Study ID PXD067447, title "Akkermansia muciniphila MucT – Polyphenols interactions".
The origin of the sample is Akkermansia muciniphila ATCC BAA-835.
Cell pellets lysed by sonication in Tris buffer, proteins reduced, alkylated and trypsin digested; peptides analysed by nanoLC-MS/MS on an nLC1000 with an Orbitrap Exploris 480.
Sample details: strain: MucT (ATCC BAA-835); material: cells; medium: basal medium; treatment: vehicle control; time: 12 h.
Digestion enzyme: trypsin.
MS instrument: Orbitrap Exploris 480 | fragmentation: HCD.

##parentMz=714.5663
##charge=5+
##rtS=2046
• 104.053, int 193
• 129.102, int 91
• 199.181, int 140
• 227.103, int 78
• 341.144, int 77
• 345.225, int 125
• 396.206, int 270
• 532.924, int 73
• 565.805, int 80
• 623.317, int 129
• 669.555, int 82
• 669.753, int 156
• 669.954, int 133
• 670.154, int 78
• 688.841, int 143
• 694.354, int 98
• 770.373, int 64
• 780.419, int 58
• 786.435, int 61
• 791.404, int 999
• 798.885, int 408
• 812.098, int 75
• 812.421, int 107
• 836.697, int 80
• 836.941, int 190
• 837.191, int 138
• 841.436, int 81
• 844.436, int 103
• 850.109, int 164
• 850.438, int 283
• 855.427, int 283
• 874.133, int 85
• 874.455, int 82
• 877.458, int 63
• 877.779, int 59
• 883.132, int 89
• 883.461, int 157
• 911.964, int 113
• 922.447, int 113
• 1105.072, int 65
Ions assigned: immonium M at 104.053 | int(PE) at 227.103 | int(PEN) at 341.144 | y3 at 345.225 | y7^2 at 396.206 | b14^3 at 532.924 | b10^2 at 565.805 | y5 at 623.317 | b12^2 at 688.841 | y6 at 694.354 | b13^2 at 770.373 | y7 at 791.404 | b14^2 at 798.885 | b22^3 at 812.098 | b23^3 at 850.109 | b23^3 M+1 at 850.438 | b15^2 at 855.427 | b24^3 at 883.132 | b24^3 M+1 at 883.461 | b16^2 at 911.964 | y8 at 922.447
Assignment: RAVLTHLSHDMDYGILSGKLPENVMPAYDGLR
Confidence: very likely
PTMs: none
Formula: C157H250N44O47S2
Calculated monoisotopic mass: 3567.7966 Da
Explained intensity: 68%
Bond coverage: 13 of 31
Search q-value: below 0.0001
Neutral mass: 3567.795 Da
Order not fixed by the main ion series: R1-D10, M11-D12, S17-E22, Y28-D29, G30-R32